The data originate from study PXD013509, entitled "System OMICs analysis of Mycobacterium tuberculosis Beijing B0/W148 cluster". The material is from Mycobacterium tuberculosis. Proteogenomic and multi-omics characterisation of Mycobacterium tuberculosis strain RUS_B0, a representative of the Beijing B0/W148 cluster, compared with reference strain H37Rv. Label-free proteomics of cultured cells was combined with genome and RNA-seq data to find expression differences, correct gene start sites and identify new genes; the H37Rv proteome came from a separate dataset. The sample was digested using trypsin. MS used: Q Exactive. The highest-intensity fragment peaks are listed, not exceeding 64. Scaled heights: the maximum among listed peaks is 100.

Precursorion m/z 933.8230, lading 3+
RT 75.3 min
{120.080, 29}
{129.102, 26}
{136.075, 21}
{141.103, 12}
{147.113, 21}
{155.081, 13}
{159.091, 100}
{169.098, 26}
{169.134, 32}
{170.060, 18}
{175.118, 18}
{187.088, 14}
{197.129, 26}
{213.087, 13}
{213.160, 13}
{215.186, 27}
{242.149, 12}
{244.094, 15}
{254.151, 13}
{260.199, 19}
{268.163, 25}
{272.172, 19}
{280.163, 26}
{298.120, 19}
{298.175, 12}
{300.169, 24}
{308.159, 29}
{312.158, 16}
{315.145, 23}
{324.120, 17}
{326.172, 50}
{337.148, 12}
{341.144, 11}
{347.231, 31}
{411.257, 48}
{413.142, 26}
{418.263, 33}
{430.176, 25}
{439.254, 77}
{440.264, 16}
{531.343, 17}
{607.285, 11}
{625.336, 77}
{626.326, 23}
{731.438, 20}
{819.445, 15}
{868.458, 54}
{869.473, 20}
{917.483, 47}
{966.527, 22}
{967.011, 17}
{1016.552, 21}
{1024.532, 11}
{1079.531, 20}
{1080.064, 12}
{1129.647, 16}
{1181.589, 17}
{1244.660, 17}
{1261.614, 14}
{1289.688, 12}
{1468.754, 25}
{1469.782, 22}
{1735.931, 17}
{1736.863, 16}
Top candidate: [Gln->pyro-Glu]-QTLLWQDPVPAVSHDLVGEAEIASLK 99%
Modified residues: cyclisation to pyroglutamate on the N-terminus; Monoisotopic mass: 2798.4491 Da; Explained intensity: 67%; Bond coverage: 17 of 25; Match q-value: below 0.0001; Protein's organism: Mycobacterium tuberculosis; Order taken from the database: Q1-T2, Q6-D7, P8-V9, P10-V12, S13-H14, G18-E19, A20-E21
Ions assigned: imm W (159.091) | b5 (625.336) | b4 (439.254) | y17^2 (868.458) | b3 (326.172) | a4 (411.257) | y9 (917.483) | y4 (418.263) | int(PV-CO) (169.134) | y3 (347.231) | b3-H2O (308.159) | y1-H2O (129.102) | int(PA) (169.098) | int(PV) (197.129) | y14 (1468.754) | int(VPA) (268.163) | int(LW) (300.169) | int(WQ) (315.145) | y19^2 (966.527) | y10 (1016.552) | y1 (147.113) | y7 (731.438) | y2 (260.199) | y17 (1735.931) | y12 (1244.660) | y5 (531.343) | y11 (1129.647) | int(DPV) (312.158) | int(QD) (244.094) | b24-H2O^2 (1261.614) | int(LV) (213.160) | b2 (213.087) | int(PA-CO) (141.103) | a3 (298.175) | int(PAVSHD) (607.285) | int(QDP) (341.144)